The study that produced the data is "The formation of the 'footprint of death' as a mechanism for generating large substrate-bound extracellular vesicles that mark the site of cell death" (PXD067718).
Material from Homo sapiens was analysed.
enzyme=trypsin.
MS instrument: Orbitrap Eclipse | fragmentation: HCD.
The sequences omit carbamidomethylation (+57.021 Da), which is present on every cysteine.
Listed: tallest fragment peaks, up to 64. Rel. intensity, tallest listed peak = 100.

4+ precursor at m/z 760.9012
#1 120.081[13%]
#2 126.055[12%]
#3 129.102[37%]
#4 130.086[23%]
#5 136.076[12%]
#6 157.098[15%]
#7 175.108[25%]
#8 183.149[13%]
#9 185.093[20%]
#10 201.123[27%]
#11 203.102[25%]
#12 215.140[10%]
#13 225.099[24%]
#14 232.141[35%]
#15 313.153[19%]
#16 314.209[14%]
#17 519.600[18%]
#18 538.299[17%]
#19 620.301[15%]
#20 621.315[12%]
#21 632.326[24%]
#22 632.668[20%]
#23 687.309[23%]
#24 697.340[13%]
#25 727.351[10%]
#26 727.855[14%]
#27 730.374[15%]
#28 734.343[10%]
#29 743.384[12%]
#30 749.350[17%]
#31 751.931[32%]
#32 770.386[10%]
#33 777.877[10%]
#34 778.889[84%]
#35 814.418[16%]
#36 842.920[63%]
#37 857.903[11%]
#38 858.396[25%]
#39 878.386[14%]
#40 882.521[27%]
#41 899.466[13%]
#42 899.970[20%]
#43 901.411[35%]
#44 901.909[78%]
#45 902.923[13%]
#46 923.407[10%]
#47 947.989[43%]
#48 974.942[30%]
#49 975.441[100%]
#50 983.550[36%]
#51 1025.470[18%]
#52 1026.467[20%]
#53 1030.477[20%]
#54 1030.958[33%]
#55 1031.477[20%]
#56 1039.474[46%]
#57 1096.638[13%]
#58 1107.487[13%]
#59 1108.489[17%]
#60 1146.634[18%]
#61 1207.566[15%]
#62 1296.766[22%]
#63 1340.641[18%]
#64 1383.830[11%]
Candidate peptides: {"EILHKEDLPAPLGAPNTGTAGDAEQALRR": "high, 90%"}
Mods: none; Mass error: +0.6 ppm; Explained intensity: 25%; Protein match: Kinesin light chain 3 (KLC3, Q6P597); Position in protein: 400-428
Fragment annotation:
#1 120.081[13%] <?>
#2 126.055[12%] <?>
#3 129.102[37%] <?>
#4 130.086[23%] <?>
#5 136.076[12%] <?>
#6 157.098[15%] <?>
#7 175.108[25%] <?>
#8 183.149[13%] <?>
#9 185.093[20%] <?>
#10 201.123[27%] <?>
#11 203.102[25%] <?>
#12 215.140[10%] <y5+++>
#13 225.099[24%] <?>
#14 232.141[35%] <?>
#15 313.153[19%] <int(PNT)>
#16 314.209[14%] <?>
#17 519.600[18%] <y15+++>
#18 538.299[17%] <b9++>
#19 620.301[15%] <?>
#20 621.315[12%] <?>
#21 632.326[24%] <y19+++>
#22 632.668[20%] <?>
#23 687.309[23%] <?>
#24 697.340[13%] <?>
#25 727.351[10%] <?>
#26 727.855[14%] <?>
#27 730.374[15%] <y14++>
#28 734.343[10%] <?>
#29 743.384[12%] <?>
#30 749.350[17%] <?>
#31 751.931[32%] <?>
#32 770.386[10%] <y15-NH3++>
#33 777.877[10%] <?>
#34 778.889[84%] <y15++>
#35 814.418[16%] <y16++>
#36 842.920[63%] <y17++>
#37 857.903[11%] <?>
#38 858.396[25%] <?>
#39 878.386[14%] <?>
#40 882.521[27%] <?>
#41 899.466[13%] <y18++>
#42 899.970[20%] <y18++ iso1>
#43 901.411[35%] <?>
#44 901.909[78%] <?>
#45 902.923[13%] <?>
#46 923.407[10%] <?>
#47 947.989[43%] <y19++>
#48 974.942[30%] <?>
#49 975.441[100%] <?>
#50 983.550[36%] <?>
#51 1025.470[18%] <?>
#52 1026.467[20%] <?>
#53 1030.477[20%] <?>
#54 1030.958[33%] <?>
#55 1031.477[20%] <?>
#56 1039.474[46%] <?>
#57 1096.638[13%] <?>
#58 1107.487[13%] <?>
#59 1108.489[17%] <?>
#60 1146.634[18%] <b10>
#61 1207.566[15%] <?>
#62 1296.766[22%] <?>
#63 1340.641[18%] <?>
#64 1383.830[11%] <?>